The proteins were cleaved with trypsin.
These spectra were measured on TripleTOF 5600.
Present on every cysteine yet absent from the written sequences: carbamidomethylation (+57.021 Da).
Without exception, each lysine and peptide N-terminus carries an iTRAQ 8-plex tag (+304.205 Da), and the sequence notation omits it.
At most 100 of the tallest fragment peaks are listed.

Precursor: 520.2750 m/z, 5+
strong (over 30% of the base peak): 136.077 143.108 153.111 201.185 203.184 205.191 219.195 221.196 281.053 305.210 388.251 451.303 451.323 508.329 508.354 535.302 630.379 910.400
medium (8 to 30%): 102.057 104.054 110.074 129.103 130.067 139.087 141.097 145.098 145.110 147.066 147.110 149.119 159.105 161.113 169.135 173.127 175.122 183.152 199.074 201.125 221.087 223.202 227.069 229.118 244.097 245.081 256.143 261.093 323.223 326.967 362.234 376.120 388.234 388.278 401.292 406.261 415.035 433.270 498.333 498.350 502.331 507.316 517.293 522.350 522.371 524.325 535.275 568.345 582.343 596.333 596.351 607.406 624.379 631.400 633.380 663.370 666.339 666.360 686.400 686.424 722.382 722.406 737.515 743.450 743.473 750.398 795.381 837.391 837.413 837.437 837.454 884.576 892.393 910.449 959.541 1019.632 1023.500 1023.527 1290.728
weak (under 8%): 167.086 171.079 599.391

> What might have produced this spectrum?
TEMEDLMSSKDDVGK (prob. 0.99)

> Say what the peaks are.
imm M	104.054
cleaved tag	305.210
b1+	406.261
y1+	451.323
a2+	507.316
b2-H2O+	517.293
b2+	535.302
y3+	607.406
b3+	666.339
y8++	722.406
b4+	795.381
y5+	837.454
b5-H2O+	892.393
b5+	910.400
b6+	1023.500
y13-NH3++	1023.527

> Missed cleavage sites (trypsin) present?
It contains 1, located after K10.